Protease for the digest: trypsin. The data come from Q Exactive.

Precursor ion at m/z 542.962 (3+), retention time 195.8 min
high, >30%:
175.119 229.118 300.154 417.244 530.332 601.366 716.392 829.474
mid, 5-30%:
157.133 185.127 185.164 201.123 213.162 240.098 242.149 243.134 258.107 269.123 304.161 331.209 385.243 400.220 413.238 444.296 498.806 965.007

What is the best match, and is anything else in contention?
  LDALQQELDALLER: 99%

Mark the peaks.
  175.119 y1
  304.161 y2
  417.244 y3
  530.332 y4
  601.366 y5
  716.392 y6
  829.474 y7
  229.118 b2
  300.154 b3
  413.238 b4
  400.220 y3-NH3
  201.123 a2
  385.243 a4
  157.133 internal AL-CO
  185.127 internal AL
  240.098 internal QE-H2O
  242.149 internal LQ
  243.134 internal EL
  258.107 internal QE

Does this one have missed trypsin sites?
No.

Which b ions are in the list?
b2, b3 and b4.